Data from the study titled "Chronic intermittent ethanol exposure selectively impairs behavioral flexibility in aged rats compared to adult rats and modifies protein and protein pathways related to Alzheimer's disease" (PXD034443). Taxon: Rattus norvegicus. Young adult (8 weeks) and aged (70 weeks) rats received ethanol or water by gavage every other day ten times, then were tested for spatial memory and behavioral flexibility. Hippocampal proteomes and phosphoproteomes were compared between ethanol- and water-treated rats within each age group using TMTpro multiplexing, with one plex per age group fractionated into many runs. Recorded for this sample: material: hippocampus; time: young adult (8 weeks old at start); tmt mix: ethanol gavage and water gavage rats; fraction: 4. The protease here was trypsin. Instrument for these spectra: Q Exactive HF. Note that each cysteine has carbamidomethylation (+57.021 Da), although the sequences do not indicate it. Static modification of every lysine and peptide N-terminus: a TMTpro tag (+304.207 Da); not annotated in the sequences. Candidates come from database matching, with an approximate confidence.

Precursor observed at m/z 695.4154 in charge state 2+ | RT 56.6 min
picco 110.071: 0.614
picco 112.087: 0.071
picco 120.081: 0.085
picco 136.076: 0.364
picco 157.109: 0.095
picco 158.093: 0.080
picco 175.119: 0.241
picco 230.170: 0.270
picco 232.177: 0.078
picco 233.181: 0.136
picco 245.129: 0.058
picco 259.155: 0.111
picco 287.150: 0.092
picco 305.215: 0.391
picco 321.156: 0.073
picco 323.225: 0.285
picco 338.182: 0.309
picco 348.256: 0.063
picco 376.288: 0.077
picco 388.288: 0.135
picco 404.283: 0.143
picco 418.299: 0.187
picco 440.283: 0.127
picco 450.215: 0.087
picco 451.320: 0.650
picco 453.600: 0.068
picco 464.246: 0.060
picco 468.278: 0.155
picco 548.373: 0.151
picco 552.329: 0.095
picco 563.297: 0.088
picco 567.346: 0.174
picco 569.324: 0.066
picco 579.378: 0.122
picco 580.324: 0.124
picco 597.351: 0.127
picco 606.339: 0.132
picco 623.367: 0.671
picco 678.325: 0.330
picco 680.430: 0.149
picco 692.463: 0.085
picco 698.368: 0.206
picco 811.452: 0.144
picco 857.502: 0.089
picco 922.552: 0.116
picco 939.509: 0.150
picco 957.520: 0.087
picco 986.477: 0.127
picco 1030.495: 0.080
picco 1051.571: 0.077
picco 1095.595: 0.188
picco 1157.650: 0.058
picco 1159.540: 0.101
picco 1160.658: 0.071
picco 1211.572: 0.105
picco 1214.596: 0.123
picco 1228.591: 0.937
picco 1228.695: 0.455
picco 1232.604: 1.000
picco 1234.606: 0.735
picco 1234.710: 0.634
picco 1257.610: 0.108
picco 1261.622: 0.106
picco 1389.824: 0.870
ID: YTVVDGK, 0.75
Marked peaks: {"136.076": "Imm-Y", "305.215": "intact tag", "440.283": "a1", "451.320": "y1", "468.278": "b1", "569.324": "b2", "606.339": "y3-NH3", "623.367": "y3", "922.552": "y6", "939.509": "b6", "1389.824": "precursor"}